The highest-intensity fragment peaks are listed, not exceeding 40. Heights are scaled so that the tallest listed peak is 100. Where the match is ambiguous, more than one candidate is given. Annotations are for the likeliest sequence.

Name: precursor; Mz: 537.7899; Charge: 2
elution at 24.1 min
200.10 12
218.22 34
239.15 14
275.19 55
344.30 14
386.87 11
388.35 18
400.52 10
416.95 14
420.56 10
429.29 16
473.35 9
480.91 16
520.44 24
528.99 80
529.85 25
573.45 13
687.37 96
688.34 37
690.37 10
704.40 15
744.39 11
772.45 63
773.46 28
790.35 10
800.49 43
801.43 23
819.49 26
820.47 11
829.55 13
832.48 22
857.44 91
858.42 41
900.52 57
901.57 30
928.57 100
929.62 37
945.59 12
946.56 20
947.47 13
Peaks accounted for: 218.22 y2 +AK; 275.19 y3 +G; 388.35 y4 +I; 690.37 y7 +GMN; 819.49 y8 +E; 573.45 b5; 687.37 b6 +N; 344.30 b6(2+); 800.49 b7 +I; 857.44 b8 +G; 429.29 b8(2+); 928.57 b9 +A; 239.15 b2-NH3; 528.99 p-H2O(2+); 688.34 b6+i; 820.47 y8+i; 858.42 b8+i; 929.62 b9+i
Top hit: VREGMNIGAK (0.99)
Formula: C44H79N15O14S; Matched intensity: 62%; Cleavages seen: 7 of 9; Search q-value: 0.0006; Residues whose order the peaks leave open: V1-R2, G4-M5

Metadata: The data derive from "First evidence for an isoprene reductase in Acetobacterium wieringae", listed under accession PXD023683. Conditions of this sample: organism: enrichment culture (Acetobacterium wieringae and Comamonas sp.); material: cells; medium: H2/bicarbonate minimal medium; treatment: isoprene; time: 10 days. Digestion was done with trypsin. MS2 spectra: HCD, acquired on Orbitrap Fusion Lumos. Low-resolution MS/MS; allow 0.5 m/z on fragment masses.